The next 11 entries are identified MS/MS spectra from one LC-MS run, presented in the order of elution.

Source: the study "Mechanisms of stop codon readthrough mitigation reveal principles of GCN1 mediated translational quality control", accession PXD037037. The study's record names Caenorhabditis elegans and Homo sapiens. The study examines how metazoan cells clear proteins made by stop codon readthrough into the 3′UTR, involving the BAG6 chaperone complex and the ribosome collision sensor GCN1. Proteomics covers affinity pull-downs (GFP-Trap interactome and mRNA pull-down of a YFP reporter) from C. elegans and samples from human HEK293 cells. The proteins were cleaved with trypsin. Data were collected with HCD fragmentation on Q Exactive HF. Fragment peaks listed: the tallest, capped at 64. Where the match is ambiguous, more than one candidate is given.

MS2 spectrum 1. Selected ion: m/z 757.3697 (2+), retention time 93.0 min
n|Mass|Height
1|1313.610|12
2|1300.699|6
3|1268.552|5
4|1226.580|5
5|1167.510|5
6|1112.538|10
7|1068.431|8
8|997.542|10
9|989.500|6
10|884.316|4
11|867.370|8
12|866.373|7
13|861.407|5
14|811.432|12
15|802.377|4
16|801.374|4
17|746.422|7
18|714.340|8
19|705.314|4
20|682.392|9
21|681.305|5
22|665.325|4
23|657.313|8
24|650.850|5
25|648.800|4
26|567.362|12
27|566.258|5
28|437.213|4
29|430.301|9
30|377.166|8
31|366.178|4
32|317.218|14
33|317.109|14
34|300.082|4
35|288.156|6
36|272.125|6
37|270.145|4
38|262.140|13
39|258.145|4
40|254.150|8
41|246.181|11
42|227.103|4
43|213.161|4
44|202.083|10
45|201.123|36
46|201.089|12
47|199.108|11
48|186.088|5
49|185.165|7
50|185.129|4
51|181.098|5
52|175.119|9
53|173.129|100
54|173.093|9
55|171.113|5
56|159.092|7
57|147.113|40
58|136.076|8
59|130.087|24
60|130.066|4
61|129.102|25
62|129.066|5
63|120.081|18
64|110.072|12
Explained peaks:
* 147.11 = y1
* 246.18 = y2
* 317.22 = y3
* 430.30 = y4
* 567.36 = y5
* 682.39 = y6
* 811.43 = y7
* 1112.54 = y9
* 1226.58 = y10
* 1313.61 = y11
* 657.31 = y11 2+
* 201.12 = b2
* 288.16 = b3
* 1268.55 = b11
* 129.10 = y1-H2O
* 130.09 = y1-NH3
* 648.80 = y11-NH3 2+
* 270.15 = b3-H2O
* 173.13 = a2
* 171.11 = int AV
* 185.13 = int LA
* 202.08 = int SN
* 317.11 = int SND
* 366.18 = int DHL
* 437.21 = int DHLA
* 110.07 = H immonium
* 159.09 = W immonium
Candidate: SLSNDWEDHLAVK
P(correct): 0.99
Matched intensity: 62%; Order not shown by the fragments: S1-L2, D5-W6

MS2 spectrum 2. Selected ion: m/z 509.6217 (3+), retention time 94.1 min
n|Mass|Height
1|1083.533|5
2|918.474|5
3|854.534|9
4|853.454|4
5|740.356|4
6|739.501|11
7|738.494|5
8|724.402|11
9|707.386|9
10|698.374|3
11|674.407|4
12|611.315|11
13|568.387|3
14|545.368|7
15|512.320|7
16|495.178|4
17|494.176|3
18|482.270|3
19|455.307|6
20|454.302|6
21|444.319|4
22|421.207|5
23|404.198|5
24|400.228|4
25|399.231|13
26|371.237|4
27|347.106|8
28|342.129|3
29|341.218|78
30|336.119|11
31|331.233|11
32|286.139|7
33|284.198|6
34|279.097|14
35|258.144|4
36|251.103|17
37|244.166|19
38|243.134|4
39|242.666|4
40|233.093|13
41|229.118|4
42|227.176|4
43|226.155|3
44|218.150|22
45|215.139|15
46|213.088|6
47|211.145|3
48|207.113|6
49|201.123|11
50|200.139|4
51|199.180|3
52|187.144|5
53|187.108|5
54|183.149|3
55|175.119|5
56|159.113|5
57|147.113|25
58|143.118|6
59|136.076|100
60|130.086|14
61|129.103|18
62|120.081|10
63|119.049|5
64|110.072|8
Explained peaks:
* 147.11 = y1
* 218.15 = y2
* 331.23 = y3
* 444.32 = y4
* 545.37 = y5
* 674.41 = y6
* 918.47 = y8
* 707.39 = y12 2+
* 243.13 = b2
* 399.23 = b3
* 512.32 = b4
* 724.40 = b6
* 853.45 = b7
* 1083.53 = b9
* 129.10 = y1-H2O
* 130.09 = y1-NH3
* 200.14 = y2-H2O
* 201.12 = y2-NH3
* 698.37 = y12-H2O 2+
* 215.14 = a2
* 371.24 = a3
* 342.13 = int PDE
* 482.27 = int RLPD
Candidate: IERLPDEETLLAK
P(correct): 0.99
Matched intensity: 32%; Order not shown by the fragments: none

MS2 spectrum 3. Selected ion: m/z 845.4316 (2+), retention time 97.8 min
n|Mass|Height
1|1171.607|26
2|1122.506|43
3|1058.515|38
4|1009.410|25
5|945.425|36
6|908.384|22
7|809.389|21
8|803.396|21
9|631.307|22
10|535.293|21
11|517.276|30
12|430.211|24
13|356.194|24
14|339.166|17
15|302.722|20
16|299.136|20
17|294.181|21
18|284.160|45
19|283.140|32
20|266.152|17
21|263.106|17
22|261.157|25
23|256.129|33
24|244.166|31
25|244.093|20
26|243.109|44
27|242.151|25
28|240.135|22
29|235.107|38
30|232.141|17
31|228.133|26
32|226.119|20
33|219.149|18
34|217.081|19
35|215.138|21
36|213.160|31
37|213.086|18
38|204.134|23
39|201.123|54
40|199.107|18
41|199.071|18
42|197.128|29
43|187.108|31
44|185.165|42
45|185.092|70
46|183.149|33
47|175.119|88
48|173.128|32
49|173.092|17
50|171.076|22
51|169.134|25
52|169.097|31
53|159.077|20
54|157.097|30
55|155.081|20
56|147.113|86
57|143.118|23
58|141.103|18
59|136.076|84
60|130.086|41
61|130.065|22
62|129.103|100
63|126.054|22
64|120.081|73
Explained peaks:
* 175.12 = y1
* 232.14 = y2
* 517.28 = y5
* 908.38 = y8
* 1009.41 = y9
* 1122.51 = y10
* 213.16 = b2
* 945.43 = y9-CH4SO
* 1058.52 = y10-CH4SO
* 185.17 = a2
Candidate: LVNQLLTEM[+15.9949]DGVEGR
P(correct): 0.90
Matched intensity: 18%; Order not shown by the fragments: L1-V2, N3-L5, E8-D10, G11-E13

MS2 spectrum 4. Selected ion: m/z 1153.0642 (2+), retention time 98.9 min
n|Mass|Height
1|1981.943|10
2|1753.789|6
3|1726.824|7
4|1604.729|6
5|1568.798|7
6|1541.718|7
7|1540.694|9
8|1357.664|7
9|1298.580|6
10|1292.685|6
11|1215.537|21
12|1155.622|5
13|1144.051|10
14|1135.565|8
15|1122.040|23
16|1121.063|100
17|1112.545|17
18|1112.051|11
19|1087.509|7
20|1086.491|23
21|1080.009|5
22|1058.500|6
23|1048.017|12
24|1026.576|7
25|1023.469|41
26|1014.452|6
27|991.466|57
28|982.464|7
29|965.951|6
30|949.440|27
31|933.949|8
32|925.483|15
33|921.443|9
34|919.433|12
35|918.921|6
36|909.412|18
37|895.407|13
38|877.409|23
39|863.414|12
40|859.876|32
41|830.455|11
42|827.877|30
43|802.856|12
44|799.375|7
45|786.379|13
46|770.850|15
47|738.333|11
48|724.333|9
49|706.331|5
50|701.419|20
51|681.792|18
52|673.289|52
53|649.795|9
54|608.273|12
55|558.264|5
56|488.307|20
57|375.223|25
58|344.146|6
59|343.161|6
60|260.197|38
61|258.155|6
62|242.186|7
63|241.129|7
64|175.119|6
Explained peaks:
* 260.20 = y2
* 375.22 = y3
* 488.31 = y4
* 701.42 = y7
* 830.46 = y8
* 258.16 = b2
* 558.26 = b5
* 673.29 = b6
* 786.38 = b7
* 949.44 = b8
* 1086.49 = b9
* 1215.54 = b10
* 608.27 = b10 2+
* 681.79 = b11 2+
* 738.33 = b12 2+
* 802.86 = b13 2+
* 859.88 = b15 2+
* 909.41 = b16 2+
* 965.95 = b17 2+
* 1023.47 = b18 2+
* 1080.01 = b19 2+
* 242.19 = y2-H2O
* 1155.62 = y11-CH4SO
* 1292.69 = y12-CH4SO
* 241.13 = b2-NH3
* 1298.58 = b11-CH4SO
* 1540.69 = b13-CH4SO
* 1014.45 = b18-H2O 2+
* 921.44 = a8
* 1058.50 = a9
* 1121.06 = precursor-CH4SO 2+
* 1144.05 = precursor-H2O 2+
* 343.16 = int NDL
Candidate: TREGNDLYHEM[+15.9949]IEGGVIDLK
P(correct): 0.99
Matched intensity: 61%; Order not shown by the fragments: T1-R2, E3-N5

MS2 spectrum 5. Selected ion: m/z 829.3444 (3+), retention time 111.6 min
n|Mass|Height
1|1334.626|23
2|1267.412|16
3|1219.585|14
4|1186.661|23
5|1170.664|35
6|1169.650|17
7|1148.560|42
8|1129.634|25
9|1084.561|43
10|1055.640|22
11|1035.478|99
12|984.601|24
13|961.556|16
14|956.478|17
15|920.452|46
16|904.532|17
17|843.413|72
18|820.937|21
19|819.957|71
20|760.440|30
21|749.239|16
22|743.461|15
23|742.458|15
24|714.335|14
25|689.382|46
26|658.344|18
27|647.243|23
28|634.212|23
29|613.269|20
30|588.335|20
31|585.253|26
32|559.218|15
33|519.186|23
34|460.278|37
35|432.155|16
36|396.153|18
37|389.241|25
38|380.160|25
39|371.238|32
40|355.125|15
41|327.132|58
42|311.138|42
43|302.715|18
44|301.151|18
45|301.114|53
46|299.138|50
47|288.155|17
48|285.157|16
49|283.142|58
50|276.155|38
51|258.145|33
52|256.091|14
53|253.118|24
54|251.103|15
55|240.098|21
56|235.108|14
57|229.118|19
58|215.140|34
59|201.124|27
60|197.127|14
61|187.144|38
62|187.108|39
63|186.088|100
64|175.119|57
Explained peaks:
* 276.16 = y2
* 389.24 = y3
* 460.28 = y4
* 588.34 = y5
* 689.38 = y6
* 920.45 = y8
* 1035.48 = y9
* 1148.56 = y10
* 1219.59 = y11
* 1334.63 = y12
* 186.09 = b2
* 301.11 = b3
* 432.16 = b4
* 519.19 = b5
* 634.21 = b6
* 749.24 = b7
* 1267.41 = b11
* 258.15 = y2-H2O
* 283.14 = int ATQ-H2O
* 301.15 = int ATQ
Candidate: NADMSDDM[+15.9949]QQDAIDC[+57.0215]ATQALEK
P(correct): 0.99
Matched intensity: 39%; Order not shown by the fragments: N1-A2, M8-Q10, C15-A16, E21-K22

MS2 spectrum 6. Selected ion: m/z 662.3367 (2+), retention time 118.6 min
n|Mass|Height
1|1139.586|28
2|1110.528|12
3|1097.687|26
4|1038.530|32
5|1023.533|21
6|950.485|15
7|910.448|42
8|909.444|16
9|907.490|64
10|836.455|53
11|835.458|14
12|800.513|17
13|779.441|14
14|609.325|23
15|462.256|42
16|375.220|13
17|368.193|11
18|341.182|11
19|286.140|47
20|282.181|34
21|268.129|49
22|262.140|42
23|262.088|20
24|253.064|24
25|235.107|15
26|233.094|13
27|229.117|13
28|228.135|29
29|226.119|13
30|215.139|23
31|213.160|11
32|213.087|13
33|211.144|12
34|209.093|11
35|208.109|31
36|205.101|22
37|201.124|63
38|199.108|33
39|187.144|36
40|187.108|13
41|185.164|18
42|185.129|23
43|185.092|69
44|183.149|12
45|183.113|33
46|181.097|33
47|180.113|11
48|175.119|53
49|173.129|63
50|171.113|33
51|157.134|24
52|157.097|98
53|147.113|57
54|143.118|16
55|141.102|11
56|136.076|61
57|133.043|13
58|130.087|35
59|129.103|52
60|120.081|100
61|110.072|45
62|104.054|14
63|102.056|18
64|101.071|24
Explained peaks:
* 147.11 = y1
* 262.14 = y2
* 375.22 = y3
* 462.26 = y4
* 609.33 = y5
* 836.46 = y8
* 907.49 = y9
* 1038.53 = y10
* 1139.59 = y11
* 185.09 = b2
* 286.14 = b3
* 129.10 = y1-H2O
* 130.09 = y1-NH3
* 268.13 = b3-H2O
* 157.10 = a2
* 143.12 = int GL-CO
* 171.11 = int GL
* 173.13 = int SI-CO
* 181.10 = int PT-H2O
* 183.11 = int SI-H2O
* 199.11 = int PT
* 201.12 = int SI
* 205.10 = int TM-CO
* 228.14 = int GGL
* 229.12 = int ID
* 233.09 = int TM
* 235.11 = int FS
* 104.05 = M immonium
* 120.08 = F immonium
Candidate: SPTMAGGLFSIDK
P(correct): 0.99
Matched intensity: 61%; Order not shown by the fragments: S1-P2, G6-L8

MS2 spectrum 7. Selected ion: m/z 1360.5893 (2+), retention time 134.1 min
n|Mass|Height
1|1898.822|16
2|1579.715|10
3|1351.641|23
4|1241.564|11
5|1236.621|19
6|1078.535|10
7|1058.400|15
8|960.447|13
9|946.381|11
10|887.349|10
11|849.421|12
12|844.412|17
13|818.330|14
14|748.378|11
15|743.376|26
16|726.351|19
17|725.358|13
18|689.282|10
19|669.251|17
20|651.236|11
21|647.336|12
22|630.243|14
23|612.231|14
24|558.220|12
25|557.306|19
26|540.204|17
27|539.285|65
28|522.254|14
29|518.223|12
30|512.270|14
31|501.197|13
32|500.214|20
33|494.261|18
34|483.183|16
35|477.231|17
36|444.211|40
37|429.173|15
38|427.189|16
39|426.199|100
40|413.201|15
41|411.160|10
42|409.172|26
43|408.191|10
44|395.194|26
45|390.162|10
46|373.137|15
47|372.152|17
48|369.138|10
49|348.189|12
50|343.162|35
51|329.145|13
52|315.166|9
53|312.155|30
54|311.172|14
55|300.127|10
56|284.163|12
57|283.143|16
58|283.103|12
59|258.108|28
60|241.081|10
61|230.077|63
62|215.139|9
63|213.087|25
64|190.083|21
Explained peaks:
* 190.08 = y2
* 390.16 = y4
* 518.22 = y5
* 689.28 = y7
* 818.33 = y8
* 946.38 = y9
* 230.08 = b2
* 343.16 = b3
* 444.21 = b4
* 743.38 = b6
* 844.41 = b7
* 372.15 = y4-H2O
* 373.14 = y4-NH3
* 500.21 = y5-H2O
* 501.20 = y5-NH3
* 1058.40 = y10-NH3
* 426.20 = b4-H2O
* 427.19 = b4-NH3
* 539.29 = b5-H2O
* 725.36 = b6-H2O
* 726.35 = b6-NH3
* 315.17 = a3
* 215.14 = int LT
* 258.11 = int QE
* 329.15 = int QEA
* 429.17 = int QEGN
Candidate: DNLTLWTSDVGAEDQEQEGNQEAGN
P(correct): 0.90
Matched intensity: 52%; Order not shown by the fragments: D1-N2, L5-W6, S8-E16, G19-N20, E22-A23, G24-N25

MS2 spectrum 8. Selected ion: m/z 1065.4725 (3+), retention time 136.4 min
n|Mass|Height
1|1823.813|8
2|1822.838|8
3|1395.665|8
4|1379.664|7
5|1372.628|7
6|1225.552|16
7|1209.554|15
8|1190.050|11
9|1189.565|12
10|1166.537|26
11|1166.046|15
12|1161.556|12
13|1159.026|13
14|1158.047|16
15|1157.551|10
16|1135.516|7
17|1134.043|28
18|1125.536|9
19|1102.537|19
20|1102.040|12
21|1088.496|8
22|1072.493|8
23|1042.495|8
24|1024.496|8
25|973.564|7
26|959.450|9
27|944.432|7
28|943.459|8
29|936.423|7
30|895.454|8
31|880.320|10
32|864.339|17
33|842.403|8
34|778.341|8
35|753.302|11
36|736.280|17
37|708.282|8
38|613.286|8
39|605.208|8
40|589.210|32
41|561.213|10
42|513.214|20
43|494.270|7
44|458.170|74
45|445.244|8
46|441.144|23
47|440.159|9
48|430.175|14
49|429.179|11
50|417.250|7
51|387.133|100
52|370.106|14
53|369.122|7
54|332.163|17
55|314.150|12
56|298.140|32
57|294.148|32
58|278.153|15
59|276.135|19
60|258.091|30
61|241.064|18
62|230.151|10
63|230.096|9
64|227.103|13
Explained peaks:
* 294.15 = y2
* 959.45 = y8
* 1088.50 = y9
* 1225.55 = y10
* 613.29 = y10 2+
* 1395.67 = y12
* 1166.05 = y21 2+
* 258.09 = b2
* 387.13 = b3
* 458.17 = b4
* 589.21 = b5
* 736.28 = b6
* 864.34 = b7
* 230.15 = y2-CH4SO
* 895.45 = y8-CH4SO
* 1024.50 = y9-CH4SO
* 1161.56 = y10-CH4SO
* 1822.84 = y17-CH4SO
* 1134.04 = y21-CH4SO 2+
* 369.12 = b3-H2O
* 440.16 = b4-H2O
* 230.10 = a2
* 430.18 = a4
* 561.21 = a5
* 708.28 = a6
* 227.10 = int PE
* 276.14 = int FQ
* 298.14 = int PEA
* 314.15 = int PSF-H2O
* 332.16 = int PSF
* 429.18 = int PEAM
* 445.24 = int PSFL
* 1166.54 = y21 2+ 13C
Candidate: C[+57.0215]PEAMFQPSFLGM[+15.9949]ESAGIHETSYNSIM[+15.9949]K
P(correct): 0.90
Matched intensity: 65%; Order not shown by the fragments: C1-P2, P8-A16, G17-I18, T21-I26, M27-K28

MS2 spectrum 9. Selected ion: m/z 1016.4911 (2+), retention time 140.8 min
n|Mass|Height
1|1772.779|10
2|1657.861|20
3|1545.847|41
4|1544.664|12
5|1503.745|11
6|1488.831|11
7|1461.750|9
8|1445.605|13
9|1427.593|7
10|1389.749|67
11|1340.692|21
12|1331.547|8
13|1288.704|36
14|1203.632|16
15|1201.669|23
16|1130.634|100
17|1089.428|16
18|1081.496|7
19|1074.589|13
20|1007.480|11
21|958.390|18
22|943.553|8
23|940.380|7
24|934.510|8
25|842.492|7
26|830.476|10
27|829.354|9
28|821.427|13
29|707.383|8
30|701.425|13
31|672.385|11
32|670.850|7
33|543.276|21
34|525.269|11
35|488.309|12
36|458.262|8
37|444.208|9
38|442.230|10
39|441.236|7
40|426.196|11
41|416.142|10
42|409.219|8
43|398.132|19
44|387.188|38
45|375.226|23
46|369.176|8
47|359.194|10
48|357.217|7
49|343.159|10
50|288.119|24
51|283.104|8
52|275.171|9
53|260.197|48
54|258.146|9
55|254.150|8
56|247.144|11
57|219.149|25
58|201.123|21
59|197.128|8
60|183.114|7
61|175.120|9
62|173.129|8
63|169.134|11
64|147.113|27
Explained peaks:
* 147.11 = y1
* 260.20 = y2
* 375.23 = y3
* 488.31 = y4
* 701.43 = y7
* 830.48 = y8
* 943.55 = y9
* 1074.59 = y10
* 1203.63 = y11
* 1340.69 = y12
* 670.85 = y12 2+
* 1503.75 = y13
* 416.14 = b4
* 829.35 = b7
* 958.39 = b8
* 1089.43 = b9
* 1331.55 = b11
* 1445.61 = b13
* 1544.66 = b14
* 1772.78 = b16
* 357.22 = y3-H2O
* 283.10 = b3-H2O
* 398.13 = b4-H2O
* 940.38 = b8-H2O
* 1427.59 = b13-H2O
* 1007.48 = precursor-H2O 2+
Candidate: EGNDLYHEMIEGGVIDLK
P(correct): 0.99
Matched intensity: 35%; Order not shown by the fragments: E1-D4
Likely interfering peptide: VTADVGVTSAPVINAAGVFSR [z=2] - y1 175.12, b2 201.12, b4 387.19, y3 409.22, b6 543.28, y7 707.38, y8 821.43, y9 934.51, y11 1130.63, y12 1201.67, y13 1288.70, y14 1389.75, y16 1545.85

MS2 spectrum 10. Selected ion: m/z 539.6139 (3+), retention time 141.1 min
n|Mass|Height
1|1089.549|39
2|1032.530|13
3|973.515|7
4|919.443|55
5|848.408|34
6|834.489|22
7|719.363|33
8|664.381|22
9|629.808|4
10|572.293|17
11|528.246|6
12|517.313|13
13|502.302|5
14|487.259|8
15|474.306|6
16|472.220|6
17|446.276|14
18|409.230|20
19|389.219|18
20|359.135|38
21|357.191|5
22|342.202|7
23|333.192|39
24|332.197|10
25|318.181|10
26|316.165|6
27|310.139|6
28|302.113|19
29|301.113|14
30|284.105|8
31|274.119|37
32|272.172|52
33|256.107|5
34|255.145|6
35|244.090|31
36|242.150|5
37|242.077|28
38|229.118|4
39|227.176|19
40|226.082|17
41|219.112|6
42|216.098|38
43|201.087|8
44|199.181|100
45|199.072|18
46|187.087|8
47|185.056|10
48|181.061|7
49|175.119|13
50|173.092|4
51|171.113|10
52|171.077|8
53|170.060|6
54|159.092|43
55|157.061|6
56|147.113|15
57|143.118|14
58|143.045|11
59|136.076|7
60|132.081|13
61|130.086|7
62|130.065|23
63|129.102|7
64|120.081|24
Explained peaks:
* 175.12 = y1
* 272.17 = y2
* 409.23 = y3
* 572.29 = y4
* 719.36 = y5
* 848.41 = y6
* 919.44 = y7
* 1032.53 = y8
* 1089.55 = y9
* 227.18 = b2
* 342.20 = b3
* 255.15 = y2-NH3
* 629.81 = y10-NH3 2+
* 199.18 = a2
* 143.12 = int GL-CO
* 171.11 = int GL
* 173.09 = int AE-CO
* 201.09 = int AE
* 229.12 = int ID
* 242.15 = int GLA
* 274.12 = int DW-CO
* 302.11 = int DW
* 357.19 = int WGL
* 359.14 = int DWG
* 472.22 = int IDWG
* 120.08 = F immonium
* 136.08 = Y immonium
* 159.09 = W immonium
Candidate: LIDWGLAEFYHPR
P(correct): 0.99
Matched intensity: 57%; Order not shown by the fragments: none

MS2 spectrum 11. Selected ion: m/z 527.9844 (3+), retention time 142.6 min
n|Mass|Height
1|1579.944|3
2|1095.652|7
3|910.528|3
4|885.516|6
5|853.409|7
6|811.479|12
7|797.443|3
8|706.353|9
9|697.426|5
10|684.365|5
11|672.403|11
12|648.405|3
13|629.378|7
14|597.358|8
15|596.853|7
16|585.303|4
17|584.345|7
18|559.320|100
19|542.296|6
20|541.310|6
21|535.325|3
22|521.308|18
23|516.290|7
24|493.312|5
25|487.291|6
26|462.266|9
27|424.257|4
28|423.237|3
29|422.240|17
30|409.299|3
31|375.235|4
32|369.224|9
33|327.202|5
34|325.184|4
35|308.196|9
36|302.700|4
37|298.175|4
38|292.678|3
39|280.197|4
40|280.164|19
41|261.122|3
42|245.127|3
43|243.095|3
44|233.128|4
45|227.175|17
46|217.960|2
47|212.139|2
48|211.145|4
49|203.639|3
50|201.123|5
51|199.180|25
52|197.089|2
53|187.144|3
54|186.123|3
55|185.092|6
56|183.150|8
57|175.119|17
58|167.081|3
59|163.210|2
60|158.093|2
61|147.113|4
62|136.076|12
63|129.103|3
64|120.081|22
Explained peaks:
* 175.12 = y1
* 375.24 = y3
* 462.27 = y4
* 559.32 = y5
* 280.16 = y5 2+
* 672.40 = y6
* 885.52 = y8
* 1095.65 = y10
* 596.85 = y11 2+
* 227.18 = b2
* 487.29 = b4
* 584.35 = b5
* 697.43 = b6
* 811.48 = b7
* 158.09 = y1-NH3
* 245.13 = y2-NH3
* 541.31 = y5-H2O
* 542.30 = y5-NH3
* 199.18 = a2
* 167.08 = int PS-H2O
* 183.15 = int PI-CO
* 185.09 = int PS
* 201.12 = int SL
* 211.15 = int PI
* 233.13 = int YP-CO
* 261.12 = int YP
* 298.18 = int LPS
* 308.20 = int PPI
* 325.18 = int PIN
* 327.20 = int INV
* 422.24 = int PPIN
* 424.26 = int PINV
* 521.31 = int PPINV
* 136.08 = Y immonium
* 597.36 = y11 2+ 13C
Candidate: LIYPPINVLPSLSR
P(correct): 0.99
Matched intensity: 74%; Order not shown by the fragments: L12-S13